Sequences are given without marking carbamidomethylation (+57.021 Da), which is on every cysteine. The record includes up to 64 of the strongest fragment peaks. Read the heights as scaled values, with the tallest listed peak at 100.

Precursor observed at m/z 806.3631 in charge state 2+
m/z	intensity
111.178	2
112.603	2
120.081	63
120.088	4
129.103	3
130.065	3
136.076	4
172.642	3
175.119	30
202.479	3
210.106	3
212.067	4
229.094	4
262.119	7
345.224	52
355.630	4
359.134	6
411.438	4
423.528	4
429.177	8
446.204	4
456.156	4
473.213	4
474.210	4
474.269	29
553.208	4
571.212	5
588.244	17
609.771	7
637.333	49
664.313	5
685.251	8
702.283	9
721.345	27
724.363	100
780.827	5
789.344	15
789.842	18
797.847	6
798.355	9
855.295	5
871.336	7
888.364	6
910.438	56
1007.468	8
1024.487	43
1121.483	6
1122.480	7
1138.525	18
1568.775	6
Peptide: [Gln->pyro-Glu]-QTFNNNWSYEGLR
ID confidence: 99%
PTMs: cyclisation to pyroglutamate on the N-terminus | Formula: C72H98N20O23 | Calculated monoisotopic mass: 1610.7114 Da | Share of listed intensity explained: 75% | Backbone bonds with an ion: 8 of 12 | Source protein: Fasciculation and elongation protein zeta-1 (FEZ1, Q99689) | Protein positions: 213-225 | Organism: Homo sapiens | Neutral mass: 1610.712 Da | Order taken from the database: Q1-N4, G11-L12
Assignments:
* 175.12 = y1+
* 345.22 = y3+
* 474.27 = y4+
* 637.33 = y5+
* 724.36 = y6+
* 910.44 = y7+
* 1024.49 = y8+
* 1138.53 = y9+
* 588.24 = b5+
* 702.28 = b6+
* 888.36 = b7+
* 1007.47 = y8-NH3+
* 571.21 = b5-NH3+
* 685.25 = b6-NH3+
* 871.34 = b7-NH3+
* 797.85 = precursor-NH3++
* 229.09 = internal NN
* 262.12 = internal FN
* 120.08 = imm(F)
* 136.08 = imm(Y)
* 798.36 = precursor-NH3++ iso1

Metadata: The sample under study is from Homo sapiens. MS/MS fragmentation: HCD.